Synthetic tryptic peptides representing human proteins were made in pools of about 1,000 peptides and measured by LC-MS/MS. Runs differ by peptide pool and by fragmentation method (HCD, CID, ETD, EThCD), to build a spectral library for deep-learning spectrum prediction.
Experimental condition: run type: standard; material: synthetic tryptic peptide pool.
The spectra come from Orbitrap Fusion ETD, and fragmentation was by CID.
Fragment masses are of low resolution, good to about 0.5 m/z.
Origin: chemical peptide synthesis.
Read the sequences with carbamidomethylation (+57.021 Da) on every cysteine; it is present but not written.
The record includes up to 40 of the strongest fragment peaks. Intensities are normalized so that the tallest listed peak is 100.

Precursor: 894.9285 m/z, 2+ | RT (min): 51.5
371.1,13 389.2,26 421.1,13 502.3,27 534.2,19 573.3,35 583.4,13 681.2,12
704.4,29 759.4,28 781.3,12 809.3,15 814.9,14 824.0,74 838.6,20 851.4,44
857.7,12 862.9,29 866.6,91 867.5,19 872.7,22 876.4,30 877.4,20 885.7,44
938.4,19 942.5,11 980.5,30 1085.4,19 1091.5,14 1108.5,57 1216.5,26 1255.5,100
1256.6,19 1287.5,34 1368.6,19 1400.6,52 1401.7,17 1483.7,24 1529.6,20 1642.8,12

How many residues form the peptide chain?
15 residues.

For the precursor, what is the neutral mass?
The neutral mass is 1787.842 Da, from (m/z − 1.00728) × 2.

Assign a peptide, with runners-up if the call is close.
#1 AAYDIM[Oxidation]QEFMALELK, 99%

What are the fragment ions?
y3-H2O+ at 371.1, y3+ at 389.2, b4+ at 421.1, y4+ at 502.3, b5+ at 534.2, y5+ at 573.3, b6+ at 681.2, y6+ at 704.4, a7+ at 781.3, b7+ at 809.3, y13-H2O++ at 814.9, y13++ at 824.0, y7+ at 851.4, precursor-H2O++ at 885.7, b8+ at 938.4, y8+ at 980.5, b9+ at 1085.4, y9-NH3+ at 1091.5, y9+ at 1108.5, b10+ at 1216.5, y10+ at 1255.5, y10+ 13C at 1256.6, b11+ at 1287.5, y11+ at 1368.6, b12+ at 1400.6, b12+ 13C at 1401.7, y12+ at 1483.7, b13+ at 1529.6, b14+ at 1642.8

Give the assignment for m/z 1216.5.
For m/z 1216.5, the assignment is b10+: the first 10 residues (AAYDIMQEFM), charge 1+.

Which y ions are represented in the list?
y3, y4, y5, y6, y7, y8, y9, y10, y11, y12 and y13.

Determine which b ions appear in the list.
b4, b5, b6, b7, b8, b9, b10, b11, b12, b13 and b14.

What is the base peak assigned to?
The peak at m/z 1255.5 is y10+: the last 10 residues (MQEFMALELK), charge 1+.